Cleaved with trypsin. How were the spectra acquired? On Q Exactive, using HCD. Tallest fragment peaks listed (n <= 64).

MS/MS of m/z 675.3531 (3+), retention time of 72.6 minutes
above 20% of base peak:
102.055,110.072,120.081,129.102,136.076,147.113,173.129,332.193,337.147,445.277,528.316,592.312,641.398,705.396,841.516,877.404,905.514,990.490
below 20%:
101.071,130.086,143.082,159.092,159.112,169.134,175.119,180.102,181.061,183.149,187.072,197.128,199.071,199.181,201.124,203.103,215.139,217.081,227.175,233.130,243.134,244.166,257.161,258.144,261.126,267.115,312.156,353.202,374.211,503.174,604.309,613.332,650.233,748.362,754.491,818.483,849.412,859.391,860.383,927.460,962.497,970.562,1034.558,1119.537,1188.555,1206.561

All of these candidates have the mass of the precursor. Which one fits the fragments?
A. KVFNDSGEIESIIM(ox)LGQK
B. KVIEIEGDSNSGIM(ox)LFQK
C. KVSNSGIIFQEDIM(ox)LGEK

The answer is A. Tally of matched b and y ions: 15 for A, 1 for B and 1 for C.

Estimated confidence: 0.99
Fragment matches:
101.07,immonium Q
102.06,immonium E
120.08,immonium F
129.10,y1-18
130.09,y1-17
147.11,y1
173.13,internal SI-28
187.07,internal GE
199.07,internal ES-18
199.18,internal II-28
201.12,internal SI
215.14,internal EI-28
217.08,internal ES
227.18,internal II
233.13,internal IM(ox)-28
243.13,internal EI
257.16,y2-18
258.14,y2-17
261.13,internal IM(ox)
332.19,y3
353.20,y6^2
374.21,internal IIM(ox)
445.28,y4
528.32,y5-64
592.31,y5
604.31,b5
641.40,y6-64
705.40,y6
748.36,b7
818.48,y7
841.52,y8-64
849.41,a8
859.39,b8-18
860.38,b8-17
877.40,b8
905.51,y8
962.50,a9
970.56,y9-64
990.49,b9
1034.56,y9
1119.54,b10
1188.56,b11-18
1206.56,b11